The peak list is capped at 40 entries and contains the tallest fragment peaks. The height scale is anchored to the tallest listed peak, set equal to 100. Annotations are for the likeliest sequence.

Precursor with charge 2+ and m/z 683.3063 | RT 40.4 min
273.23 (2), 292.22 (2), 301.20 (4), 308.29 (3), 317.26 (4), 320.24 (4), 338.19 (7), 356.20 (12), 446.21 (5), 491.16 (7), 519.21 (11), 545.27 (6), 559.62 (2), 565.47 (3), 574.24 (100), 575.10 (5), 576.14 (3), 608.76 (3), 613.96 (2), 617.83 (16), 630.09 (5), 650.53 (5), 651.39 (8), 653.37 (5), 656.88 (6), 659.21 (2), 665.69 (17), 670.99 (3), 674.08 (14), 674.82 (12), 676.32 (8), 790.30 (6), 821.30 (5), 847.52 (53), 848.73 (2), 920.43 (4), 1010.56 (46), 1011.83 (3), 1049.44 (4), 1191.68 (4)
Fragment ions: 317.26 y3, 338.19 b3-H2O, 356.20 b3, 446.21 y4, 491.16 a4, 519.21 b4, 545.27 y5, 574.24 y10²⁺, 608.76 y11-H2O²⁺, 617.83 y11²⁺, 674.08 precursor-H2O²⁺, 676.32 y6, 790.30 y7, 821.30 b7, 847.52 y8, 920.43 b8, 1010.56 y9, 1049.44 b9
Top hit: MSHYGNMVEAAR (99%)
Mods: none | Elemental formula: C56H88N18O18S2 | Residues whose order the peaks leave open: A10-R12

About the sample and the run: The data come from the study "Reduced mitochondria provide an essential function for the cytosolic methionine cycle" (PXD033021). This one is from Paratrimastix pyriformis. Sample details: material: cells; tmt channels: differential centrifugation subcellular fractions (LOPIT). Proteolysis was carried out with trypsin. Fragment spectra were generated by CID and measured on Orbitrap Fusion. Fragment tolerance: 0.5 m/z.